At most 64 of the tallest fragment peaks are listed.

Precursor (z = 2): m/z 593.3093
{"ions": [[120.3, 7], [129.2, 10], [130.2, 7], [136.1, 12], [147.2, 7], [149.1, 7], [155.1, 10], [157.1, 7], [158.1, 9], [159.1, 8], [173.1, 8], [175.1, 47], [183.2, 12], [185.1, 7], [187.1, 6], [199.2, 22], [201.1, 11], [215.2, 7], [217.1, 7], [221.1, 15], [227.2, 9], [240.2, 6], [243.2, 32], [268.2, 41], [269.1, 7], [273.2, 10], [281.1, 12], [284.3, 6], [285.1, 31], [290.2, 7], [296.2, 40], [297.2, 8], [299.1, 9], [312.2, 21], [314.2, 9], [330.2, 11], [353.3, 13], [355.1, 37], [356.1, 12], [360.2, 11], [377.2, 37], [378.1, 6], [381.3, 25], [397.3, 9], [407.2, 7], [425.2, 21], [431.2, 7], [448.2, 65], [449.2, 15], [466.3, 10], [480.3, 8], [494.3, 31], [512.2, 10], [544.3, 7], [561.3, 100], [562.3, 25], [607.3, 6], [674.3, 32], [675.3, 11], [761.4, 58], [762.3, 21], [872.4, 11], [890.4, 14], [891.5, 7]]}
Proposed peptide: (-nh3)-QALESILASDR (high, 99%)
Modifications: ammonia loss on the N-terminus
Molecular formula: C50H84N14O19
Theoretical neutral mass: 1184.6037 Da
Error: +0.3 ppm
Intensity explained: 64%
Source protein: Rab3 GTPase-activating protein non-catalytic subunit (Rab3gap2, Q8BMG7)
Residues: 591-601
Organism: Mus musculus
Interpreted peaks:
ion	m/z
y5	561.3
y4	448.2
y7	761.4
y1	175.1
a3	268.2
b3	296.2
y3	377.2
y6	674.3
b5-H2O	494.3
y7(2+)	381.3
y5+i	562.3
y7+i	762.3
b4	425.2
y4+i	449.2
y8	890.4
y5(2+)	281.1
y6+i	675.3
y3-NH3	360.2
y8-H2O	872.4
a2	155.1
b5	512.2
y1-NH3	158.1
a4	397.3
y2	290.2
y1-H2O	157.1
y8+i	891.5
b4-H2O	407.2
y5-NH3	544.3
y4-NH3	431.2
y3+i	378.1
b6-H2O	607.3

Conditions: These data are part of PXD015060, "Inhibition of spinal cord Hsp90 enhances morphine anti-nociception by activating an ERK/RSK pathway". Organism of origin: Mus musculus. Recorded for this sample: material: spinal cord lysate; extract: SDS-PAGE gel slice, in-gel trypsin digest. Note that the instrument was Orbitrap Fusion Lumos. Expect fragment mass errors of up to 0.5 m/z.